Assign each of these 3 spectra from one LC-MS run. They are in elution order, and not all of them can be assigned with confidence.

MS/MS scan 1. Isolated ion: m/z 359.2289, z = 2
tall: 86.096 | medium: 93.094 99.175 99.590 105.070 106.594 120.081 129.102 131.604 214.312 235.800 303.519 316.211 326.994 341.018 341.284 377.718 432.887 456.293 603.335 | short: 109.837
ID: unknown

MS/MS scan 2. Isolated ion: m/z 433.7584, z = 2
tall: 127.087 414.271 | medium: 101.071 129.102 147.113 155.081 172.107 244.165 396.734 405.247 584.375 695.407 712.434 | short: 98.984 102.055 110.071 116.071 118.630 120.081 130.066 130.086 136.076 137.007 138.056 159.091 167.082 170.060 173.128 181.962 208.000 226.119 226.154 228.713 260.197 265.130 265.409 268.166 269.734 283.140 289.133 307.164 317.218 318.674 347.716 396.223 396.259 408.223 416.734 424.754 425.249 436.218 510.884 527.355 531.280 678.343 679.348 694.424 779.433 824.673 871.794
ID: GPQGIPGLK
Conf.: 0.99
Monoisotopic mass: 865.5022 Da | Explained intensity: 77%
Ion assignments: [(414.271, "y4"), (127.087, "a2"), (584.375, "y6"), (155.081, "b2"), (101.071, "imm Q"), (712.434, "y7"), (695.407, "y7-NH3"), (405.247, "y8++"), (147.113, "y1"), (129.102, "y1-H2O"), (396.734, "y8-NH3++"), (268.166, "internal GIP"), (425.249, "prec-NH3++"), (130.086, "y1-NH3"), (226.119, "internal PQ"), (436.218, "b5-NH3"), (260.197, "y2"), (396.259, "y4-H2O"), (283.140, "b3"), (317.218, "y3"), (527.355, "y5"), (396.223, "internal PQGI"), (424.754, "prec-H2O++"), (265.130, "b3-H2O")]

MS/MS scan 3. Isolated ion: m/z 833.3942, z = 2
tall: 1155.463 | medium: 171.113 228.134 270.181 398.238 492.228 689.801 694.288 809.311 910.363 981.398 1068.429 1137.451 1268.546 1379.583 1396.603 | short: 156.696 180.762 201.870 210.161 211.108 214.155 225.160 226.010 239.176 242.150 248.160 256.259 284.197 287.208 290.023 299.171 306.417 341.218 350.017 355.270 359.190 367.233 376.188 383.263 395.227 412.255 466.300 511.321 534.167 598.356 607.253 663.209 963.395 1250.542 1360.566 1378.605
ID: GIVQLSSATDSDDETK
Conf.: 0.99
Monoisotopic mass: 1664.7741 Da | Explained intensity: 83%
Ion assignments: [(1155.463, "y11"), (1068.429, "y10"), (1268.546, "y12"), (228.134, "internal VQ"), (910.363, "y8"), (981.398, "y9"), (270.181, "b3"), (694.288, "y6"), (171.113, "b2"), (809.311, "y7"), (1379.583, "y13-NH3"), (398.238, "b4"), (1396.603, "y13"), (689.801, "y13-H2O++"), (1137.451, "y11-H2O"), (492.228, "y4"), (1250.542, "y12-H2O"), (248.160, "y2"), (214.155, "internal QL-CO"), (341.218, "internal IVQ"), (511.321, "b5"), (1378.605, "y13-H2O"), (359.190, "y3-H2O"), (242.150, "internal QL"), (963.395, "y9-H2O"), (598.356, "b6"), (607.253, "y5")]

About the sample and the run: Eight temperate bacteriophages isolated from clinical enterohemorrhagic E. coli isolates were characterized by genome sequencing, electron microscopy and receptor identification. Proteomics of CsCl-purified phage particles confirmed which predicted phage proteins are present in the virions. Each run is one purified phage. Phages purified on CsCl gradient, dialyzed, acetone precipitated, urea denatured, reduced/alkylated, C18 SPE cleanup, overnight trypsin digestion; nano-LC on C18 EasySpray column, 90 min gradient, DDA on Orbitrap Fusion Lumos. Sample conditions: organism: Escherichia phage; strain: phi346; material: CsCl-purified phage particles; shiga toxin gene: stx2a present. Proteolysis was carried out with trypsin. The peptide ions were fragmented by HCD; the mass spectrometer was Orbitrap Fusion Lumos.